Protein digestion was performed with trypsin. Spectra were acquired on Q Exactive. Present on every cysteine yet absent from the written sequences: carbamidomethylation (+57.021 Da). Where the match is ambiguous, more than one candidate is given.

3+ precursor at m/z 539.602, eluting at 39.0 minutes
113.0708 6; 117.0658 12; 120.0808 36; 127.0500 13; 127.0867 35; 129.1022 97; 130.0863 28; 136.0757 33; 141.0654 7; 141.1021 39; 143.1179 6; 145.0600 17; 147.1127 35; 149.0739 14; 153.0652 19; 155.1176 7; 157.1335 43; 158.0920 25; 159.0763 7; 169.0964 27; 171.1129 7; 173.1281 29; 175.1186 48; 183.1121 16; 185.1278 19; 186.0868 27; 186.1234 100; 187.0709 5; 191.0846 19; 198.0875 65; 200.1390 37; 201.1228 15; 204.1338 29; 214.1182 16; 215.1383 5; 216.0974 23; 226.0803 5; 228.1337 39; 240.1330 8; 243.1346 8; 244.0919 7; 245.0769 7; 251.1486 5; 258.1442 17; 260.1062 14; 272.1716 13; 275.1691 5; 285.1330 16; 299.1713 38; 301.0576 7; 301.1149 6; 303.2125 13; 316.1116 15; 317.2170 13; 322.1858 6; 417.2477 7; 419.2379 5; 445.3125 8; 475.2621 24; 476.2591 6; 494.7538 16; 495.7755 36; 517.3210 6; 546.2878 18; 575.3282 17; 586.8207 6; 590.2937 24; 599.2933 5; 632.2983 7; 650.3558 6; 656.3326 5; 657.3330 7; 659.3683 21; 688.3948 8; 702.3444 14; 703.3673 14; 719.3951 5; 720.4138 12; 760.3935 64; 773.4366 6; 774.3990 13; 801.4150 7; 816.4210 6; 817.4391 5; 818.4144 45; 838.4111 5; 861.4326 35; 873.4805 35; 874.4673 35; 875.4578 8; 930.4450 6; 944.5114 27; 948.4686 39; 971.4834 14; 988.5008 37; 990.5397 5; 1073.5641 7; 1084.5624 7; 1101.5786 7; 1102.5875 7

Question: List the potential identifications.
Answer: NVGSADEALGLDGDRK (99%)

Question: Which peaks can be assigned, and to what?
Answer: y1-H2O at 129.1022; y1-NH3 at 130.0863; y1 at 147.1127; a2 at 186.1234; b2 at 214.1182; y2 at 303.2125; int(ADE) at 316.1116; y4 at 475.2621; y5 at 590.2937; y14(2+) at 702.3444; y6 at 703.3673; y7 at 760.3935; y8 at 873.4805; y9 at 944.5114; y10 at 1073.5641
Further peaks fit a co-eluting peptide: GSALNALNGENEKLGK [z=3] - b2 at 145.0600; y2 at 204.1338; b3 at 216.0974; y3 at 317.2170; y4 at 445.3125; y6 at 688.3948; y7 at 817.4391; y8 at 874.4673; y9 at 988.5008